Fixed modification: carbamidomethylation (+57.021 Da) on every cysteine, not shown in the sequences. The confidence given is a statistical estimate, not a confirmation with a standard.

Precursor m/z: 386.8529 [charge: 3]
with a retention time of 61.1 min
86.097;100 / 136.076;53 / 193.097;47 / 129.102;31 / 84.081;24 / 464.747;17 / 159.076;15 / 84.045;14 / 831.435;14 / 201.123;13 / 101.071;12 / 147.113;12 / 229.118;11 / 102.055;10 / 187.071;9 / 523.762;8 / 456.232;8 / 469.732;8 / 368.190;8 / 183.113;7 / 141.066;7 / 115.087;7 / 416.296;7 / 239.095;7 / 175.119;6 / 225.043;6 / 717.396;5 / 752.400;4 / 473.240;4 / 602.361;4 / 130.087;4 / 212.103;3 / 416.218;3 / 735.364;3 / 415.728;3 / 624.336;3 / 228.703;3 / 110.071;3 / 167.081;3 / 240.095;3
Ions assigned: 147.11 (y1); 624.34 (y5); 752.40 (y6); 469.73 (y8^2); 129.10 (y1-H2O); 130.09 (y1-NH3); 735.36 (y6-NH3); 368.19 (y6-NH3^2); 193.10 (a2); 84.05 (imm E-H2O); 84.08 (imm K-NH3); 101.07 (imm Q); 102.06 (imm E); 136.08 (imm Y)
Proposed peptide: GYGEQSDKFK
Estimated confidence: strong
PTMs: none
Monoisotopic mass: 1157.5353 Da
Precursor mass error: +1.4 ppm
Bond coverage: 4 of 9
From protein: Phosphoethanolamine N-methyltransferase 2 (pmt-2, Q22993)
Residues: 332-341
Taxon: Caenorhabditis elegans
Precursor neutral mass: 1157.537 Da
Residues the ladder does not order: G1-Y2, G3-E4, S6-F9

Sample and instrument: The sample was obtained from Caenorhabditis elegans. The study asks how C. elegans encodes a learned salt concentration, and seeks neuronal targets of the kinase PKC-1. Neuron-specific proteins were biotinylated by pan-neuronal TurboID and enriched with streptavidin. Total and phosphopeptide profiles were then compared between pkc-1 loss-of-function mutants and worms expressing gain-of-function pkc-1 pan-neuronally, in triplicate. Digestion protease: trypsin. Acquisition: HCD on Q Exactive HF.